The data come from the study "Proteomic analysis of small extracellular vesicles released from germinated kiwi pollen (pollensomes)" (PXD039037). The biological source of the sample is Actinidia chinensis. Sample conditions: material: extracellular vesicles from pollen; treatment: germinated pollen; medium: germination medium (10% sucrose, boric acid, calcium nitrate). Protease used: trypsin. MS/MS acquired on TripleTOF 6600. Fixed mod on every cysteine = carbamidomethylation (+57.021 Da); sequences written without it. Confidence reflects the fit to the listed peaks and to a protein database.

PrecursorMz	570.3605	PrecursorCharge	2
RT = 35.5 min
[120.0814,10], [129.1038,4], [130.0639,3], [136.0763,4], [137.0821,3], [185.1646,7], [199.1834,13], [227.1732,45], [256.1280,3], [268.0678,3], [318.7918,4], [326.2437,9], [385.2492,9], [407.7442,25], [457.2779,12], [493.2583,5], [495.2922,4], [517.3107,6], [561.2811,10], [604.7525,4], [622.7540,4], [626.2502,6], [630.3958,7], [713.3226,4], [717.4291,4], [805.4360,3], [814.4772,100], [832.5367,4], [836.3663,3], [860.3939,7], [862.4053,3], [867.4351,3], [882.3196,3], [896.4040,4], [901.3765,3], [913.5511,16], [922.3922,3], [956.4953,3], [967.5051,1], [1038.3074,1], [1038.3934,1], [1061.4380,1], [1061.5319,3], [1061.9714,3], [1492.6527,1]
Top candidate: LLVPSLVTAAR (confident, 99%)
Modifications: none
Elemental formula: C52H94N14O14
Bonds covered: 5 of 10
Neutral mass: 1138.706 Da
Residues whose order the peaks leave open: V7-R11
Assignments: 199.1834 (a2) | 227.1732 (b2) | 326.2437 (b3) | 407.7442 (y8(2+)) | 457.2779 (y9(2+)) | 517.3107 (y5) | 630.3958 (y6) | 717.4291 (y7) | 814.4772 (y8) | 913.5511 (y9)